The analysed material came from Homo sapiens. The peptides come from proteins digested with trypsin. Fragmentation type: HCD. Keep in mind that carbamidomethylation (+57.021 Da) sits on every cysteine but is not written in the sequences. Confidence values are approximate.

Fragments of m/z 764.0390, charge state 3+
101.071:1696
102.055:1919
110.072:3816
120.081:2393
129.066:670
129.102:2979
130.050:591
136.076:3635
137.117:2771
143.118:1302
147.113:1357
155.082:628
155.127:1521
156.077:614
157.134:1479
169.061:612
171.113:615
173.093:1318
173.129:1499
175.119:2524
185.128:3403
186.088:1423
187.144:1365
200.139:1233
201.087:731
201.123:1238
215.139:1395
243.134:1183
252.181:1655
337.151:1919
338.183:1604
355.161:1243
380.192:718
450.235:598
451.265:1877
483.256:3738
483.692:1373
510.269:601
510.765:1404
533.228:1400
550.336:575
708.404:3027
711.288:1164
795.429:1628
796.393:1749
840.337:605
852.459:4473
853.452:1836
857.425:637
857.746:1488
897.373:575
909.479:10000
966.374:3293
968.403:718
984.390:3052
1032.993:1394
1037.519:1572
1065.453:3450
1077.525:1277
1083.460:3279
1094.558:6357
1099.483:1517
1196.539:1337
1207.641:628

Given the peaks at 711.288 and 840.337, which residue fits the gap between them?
The step is 129.049; glutamate (E) has residue mass 129.043 and matches it.

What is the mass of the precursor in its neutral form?
Applying (m/z − 1.00728) × 3 yields 2289.095 Da.

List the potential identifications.
  LEHSEDEGSVLGQGGSGTVIYR (99%)

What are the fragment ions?
y9 (909.479); y11 (1094.558); y8 (852.459); imm H (110.072); imm Y (136.076); b10-H2O (1065.453); b9-H2O (966.374); b10 (1083.460); b9 (984.390); y6 (708.404); y1 (175.119); imm E (102.055); y3 (451.265); imm Q (101.071); y7 (795.429); y2 (338.183); int TV-CO (173.129); int GQ (186.088); y10-NH3^2+ (510.765); b10-H2O^2+ (533.228); a2 (215.139); b9-H2O^2+ (483.692); b11 (1196.539); int LG-CO (143.118); y11-NH3 (1077.525); int TV (201.123); b2 (243.134); b6 (711.288); b3 (380.192); y12 (1207.641); int LG (171.113); b7 (840.337); y10-H2O^2+ (510.269); y4 (550.336)

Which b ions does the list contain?
b2, b3, b6, b7, b9, b10 and b11.